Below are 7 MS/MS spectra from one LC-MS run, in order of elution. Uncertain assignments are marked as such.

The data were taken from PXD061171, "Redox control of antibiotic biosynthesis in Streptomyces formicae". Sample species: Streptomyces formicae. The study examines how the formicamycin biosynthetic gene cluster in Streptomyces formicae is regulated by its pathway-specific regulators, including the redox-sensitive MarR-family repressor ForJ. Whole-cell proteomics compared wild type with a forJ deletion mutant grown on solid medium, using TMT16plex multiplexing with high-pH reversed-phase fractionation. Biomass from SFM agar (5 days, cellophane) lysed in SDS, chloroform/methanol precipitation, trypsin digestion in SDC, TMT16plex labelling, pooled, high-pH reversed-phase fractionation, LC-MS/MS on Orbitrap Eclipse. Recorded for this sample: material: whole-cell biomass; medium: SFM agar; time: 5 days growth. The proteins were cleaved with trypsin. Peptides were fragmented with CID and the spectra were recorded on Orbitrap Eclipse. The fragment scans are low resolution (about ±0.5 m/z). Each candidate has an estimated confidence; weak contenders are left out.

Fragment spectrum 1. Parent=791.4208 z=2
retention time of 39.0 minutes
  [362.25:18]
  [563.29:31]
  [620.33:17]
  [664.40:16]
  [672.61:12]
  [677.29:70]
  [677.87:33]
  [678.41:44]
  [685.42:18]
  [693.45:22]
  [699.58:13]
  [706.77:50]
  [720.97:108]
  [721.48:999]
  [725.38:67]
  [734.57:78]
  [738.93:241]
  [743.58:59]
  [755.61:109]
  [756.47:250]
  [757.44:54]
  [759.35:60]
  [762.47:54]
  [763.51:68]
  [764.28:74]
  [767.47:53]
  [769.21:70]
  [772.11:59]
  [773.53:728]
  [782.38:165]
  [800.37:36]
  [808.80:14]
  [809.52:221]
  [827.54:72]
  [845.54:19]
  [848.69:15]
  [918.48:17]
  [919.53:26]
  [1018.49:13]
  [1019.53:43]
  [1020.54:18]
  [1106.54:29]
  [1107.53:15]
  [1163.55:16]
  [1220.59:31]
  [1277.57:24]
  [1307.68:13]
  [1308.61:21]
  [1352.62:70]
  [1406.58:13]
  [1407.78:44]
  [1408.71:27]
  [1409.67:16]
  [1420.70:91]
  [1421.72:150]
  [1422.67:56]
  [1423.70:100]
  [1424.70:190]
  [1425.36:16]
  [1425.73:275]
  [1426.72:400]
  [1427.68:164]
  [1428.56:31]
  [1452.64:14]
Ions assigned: none
Best hit: no peptide assigned

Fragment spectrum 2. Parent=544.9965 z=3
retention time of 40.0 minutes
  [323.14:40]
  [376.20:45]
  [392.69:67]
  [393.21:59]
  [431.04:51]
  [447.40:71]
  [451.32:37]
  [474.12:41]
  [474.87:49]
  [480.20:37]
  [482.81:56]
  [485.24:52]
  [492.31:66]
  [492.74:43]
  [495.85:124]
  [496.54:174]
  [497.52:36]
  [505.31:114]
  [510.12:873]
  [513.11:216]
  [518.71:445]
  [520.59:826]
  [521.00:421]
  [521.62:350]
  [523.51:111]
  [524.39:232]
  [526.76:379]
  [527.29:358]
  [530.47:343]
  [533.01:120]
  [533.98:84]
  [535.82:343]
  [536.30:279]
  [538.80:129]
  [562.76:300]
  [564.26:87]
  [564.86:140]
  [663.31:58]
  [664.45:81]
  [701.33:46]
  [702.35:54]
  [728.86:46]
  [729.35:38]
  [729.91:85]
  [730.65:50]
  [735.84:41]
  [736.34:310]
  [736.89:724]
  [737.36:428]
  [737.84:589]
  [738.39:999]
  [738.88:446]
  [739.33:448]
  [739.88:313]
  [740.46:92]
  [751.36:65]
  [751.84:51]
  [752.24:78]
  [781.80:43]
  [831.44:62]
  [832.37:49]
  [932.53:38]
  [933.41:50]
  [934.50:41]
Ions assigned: none
Best hit: unknown

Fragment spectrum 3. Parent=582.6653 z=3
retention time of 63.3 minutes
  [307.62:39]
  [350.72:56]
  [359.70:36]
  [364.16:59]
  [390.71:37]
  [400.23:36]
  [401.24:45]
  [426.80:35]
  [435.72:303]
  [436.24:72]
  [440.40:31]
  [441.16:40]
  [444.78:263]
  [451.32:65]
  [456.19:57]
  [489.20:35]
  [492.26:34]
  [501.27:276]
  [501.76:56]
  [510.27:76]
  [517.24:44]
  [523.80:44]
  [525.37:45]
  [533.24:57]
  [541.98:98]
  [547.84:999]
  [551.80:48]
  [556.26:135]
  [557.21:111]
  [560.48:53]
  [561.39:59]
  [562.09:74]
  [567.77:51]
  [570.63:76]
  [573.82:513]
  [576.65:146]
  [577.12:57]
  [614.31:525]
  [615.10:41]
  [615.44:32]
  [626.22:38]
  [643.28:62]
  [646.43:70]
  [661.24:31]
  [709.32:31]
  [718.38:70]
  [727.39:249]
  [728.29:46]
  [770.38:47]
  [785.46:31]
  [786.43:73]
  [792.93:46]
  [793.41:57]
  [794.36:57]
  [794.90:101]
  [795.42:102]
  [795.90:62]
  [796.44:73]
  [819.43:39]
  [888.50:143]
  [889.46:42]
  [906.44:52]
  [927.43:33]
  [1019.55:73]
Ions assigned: none
Best hit: none found

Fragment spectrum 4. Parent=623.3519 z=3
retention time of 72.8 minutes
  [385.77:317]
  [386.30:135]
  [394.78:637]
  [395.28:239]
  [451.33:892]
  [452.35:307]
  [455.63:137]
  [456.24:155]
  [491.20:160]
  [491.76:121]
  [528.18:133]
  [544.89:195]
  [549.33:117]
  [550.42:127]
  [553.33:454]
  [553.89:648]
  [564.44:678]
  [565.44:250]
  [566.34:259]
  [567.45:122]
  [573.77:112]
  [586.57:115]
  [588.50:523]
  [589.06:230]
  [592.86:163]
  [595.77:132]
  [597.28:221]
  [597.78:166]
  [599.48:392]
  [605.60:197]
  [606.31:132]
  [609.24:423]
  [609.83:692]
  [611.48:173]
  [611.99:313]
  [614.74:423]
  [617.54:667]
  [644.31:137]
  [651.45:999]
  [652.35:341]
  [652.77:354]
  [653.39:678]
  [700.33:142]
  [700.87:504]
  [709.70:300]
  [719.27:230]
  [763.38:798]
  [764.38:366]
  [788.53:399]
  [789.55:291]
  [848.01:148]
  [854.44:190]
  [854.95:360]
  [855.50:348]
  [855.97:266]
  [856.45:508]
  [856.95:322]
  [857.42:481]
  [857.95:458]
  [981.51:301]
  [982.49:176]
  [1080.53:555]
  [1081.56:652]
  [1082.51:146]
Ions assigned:
451.33  y1
452.35  y1 iso1
455.63  b5(2+)
491.20  b6(2+)
549.33  b2
553.33  y7(2+)
564.44  y2
565.44  y2 iso1
609.24  b8(2+)
617.54  parent-H2O(3+)
651.45  y3
652.35  y3 iso1
652.77  b9(2+)
700.33  b10-H2O(2+)
709.70  b10(2+)
763.38  b4
764.38  b4 iso1
788.53  y4
981.51  b6
982.49  b6 iso1
1080.53  b7
Best hit: (tmtpro)-DEVDFAVHSLK(tmtpro), 95%
Modifications: a TMTpro tag on the N-terminus and a TMTpro tag on K11 | Share of listed intensity explained: 41%

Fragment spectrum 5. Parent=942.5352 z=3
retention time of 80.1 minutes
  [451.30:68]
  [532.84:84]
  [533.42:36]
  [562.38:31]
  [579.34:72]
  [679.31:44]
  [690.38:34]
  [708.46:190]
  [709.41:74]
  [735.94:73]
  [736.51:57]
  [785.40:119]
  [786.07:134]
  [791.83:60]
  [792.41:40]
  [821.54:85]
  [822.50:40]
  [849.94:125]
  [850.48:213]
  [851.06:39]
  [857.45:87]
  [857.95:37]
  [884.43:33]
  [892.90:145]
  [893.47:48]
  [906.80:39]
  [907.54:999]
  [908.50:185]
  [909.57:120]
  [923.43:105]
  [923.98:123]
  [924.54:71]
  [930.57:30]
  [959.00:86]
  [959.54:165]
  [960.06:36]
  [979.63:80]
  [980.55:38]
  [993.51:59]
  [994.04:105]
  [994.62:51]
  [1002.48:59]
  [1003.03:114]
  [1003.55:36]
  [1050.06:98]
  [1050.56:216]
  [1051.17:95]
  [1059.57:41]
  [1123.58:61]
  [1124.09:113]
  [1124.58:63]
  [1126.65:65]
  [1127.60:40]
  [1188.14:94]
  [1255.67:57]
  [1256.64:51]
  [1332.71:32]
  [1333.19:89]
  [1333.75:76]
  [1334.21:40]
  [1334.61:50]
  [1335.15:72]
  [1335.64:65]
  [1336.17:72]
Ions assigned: none
Best hit: unassigned

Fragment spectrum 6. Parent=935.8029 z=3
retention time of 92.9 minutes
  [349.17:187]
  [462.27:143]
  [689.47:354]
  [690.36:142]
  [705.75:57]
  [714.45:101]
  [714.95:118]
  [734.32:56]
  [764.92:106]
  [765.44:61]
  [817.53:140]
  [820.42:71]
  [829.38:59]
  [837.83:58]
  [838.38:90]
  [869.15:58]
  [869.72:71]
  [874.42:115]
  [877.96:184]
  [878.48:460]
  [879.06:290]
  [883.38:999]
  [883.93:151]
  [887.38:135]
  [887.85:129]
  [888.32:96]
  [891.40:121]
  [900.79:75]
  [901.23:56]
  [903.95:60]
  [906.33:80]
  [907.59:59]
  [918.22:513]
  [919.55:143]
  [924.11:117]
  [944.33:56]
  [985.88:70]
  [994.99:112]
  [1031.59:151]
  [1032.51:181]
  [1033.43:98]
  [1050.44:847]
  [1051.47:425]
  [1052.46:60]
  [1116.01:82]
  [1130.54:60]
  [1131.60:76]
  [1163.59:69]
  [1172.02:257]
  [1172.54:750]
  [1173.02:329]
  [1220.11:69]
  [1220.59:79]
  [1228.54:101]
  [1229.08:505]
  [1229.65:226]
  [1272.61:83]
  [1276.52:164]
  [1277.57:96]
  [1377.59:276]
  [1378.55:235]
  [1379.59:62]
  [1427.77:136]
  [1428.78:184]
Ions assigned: none
Best hit: unidentified

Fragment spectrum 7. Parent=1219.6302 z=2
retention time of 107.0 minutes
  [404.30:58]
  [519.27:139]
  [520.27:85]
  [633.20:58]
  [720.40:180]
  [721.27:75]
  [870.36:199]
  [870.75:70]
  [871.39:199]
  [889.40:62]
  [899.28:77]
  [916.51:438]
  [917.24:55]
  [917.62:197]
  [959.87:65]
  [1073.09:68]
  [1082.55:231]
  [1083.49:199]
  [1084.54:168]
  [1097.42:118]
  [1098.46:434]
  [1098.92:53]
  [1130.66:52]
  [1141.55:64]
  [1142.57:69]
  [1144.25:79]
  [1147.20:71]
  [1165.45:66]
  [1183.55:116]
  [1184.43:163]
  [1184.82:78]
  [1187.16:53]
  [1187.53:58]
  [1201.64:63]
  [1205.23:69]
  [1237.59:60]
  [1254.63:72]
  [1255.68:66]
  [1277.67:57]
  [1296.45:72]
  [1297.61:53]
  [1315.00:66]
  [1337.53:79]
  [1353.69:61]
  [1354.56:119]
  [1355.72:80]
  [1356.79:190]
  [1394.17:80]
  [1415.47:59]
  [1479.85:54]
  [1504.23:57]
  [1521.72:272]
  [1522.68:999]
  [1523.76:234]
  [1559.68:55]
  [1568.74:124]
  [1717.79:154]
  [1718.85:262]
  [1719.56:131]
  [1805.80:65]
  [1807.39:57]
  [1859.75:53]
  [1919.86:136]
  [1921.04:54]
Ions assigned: none
Best hit: unassigned